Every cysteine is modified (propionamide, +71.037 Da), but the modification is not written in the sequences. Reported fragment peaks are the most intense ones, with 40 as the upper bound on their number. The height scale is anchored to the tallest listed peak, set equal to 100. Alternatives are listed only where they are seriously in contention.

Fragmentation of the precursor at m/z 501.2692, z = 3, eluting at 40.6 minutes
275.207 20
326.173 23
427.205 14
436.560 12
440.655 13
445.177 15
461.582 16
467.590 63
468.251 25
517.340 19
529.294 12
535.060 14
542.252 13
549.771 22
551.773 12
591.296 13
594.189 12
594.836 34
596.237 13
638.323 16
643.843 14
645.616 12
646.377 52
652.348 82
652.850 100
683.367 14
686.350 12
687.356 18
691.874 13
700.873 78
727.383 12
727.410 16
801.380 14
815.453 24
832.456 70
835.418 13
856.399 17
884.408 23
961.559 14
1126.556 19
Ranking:
1. TPDLDKWEEIKK 99%
PTMs: none
Elemental formula: C68H108N16O22
Mass error: +2.2 ppm
Share of listed intensity explained: 53%
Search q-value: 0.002
From protein: Rapamycin-insensitive companion of mTOR (RICTOR, Q6R327)
Species: Homo sapiens
Order not shown by the fragments: L4-D5, E9-I10
Identified fragments: 652.850: y10²⁺ 13C | 652.348: y10²⁺ | 700.873: y11²⁺ | 832.456: y6 | 646.377: y5 | 594.836: y9²⁺ | 326.173: int PDL | 275.207: y2 | 517.340: y4 | 643.843: y10-NH3²⁺ | 542.252: b5 | 691.874: y11-H2O²⁺ | 529.294: y8-H2O²⁺

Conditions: Biological source: Homo sapiens. Experimental condition: material: cerebral cortex; clinical group: Alzheimer disease; extract: sarkosyl-insoluble fraction. Enzyme used for proteolysis: trypsin. Acquisition instrument: timsTOF Pro.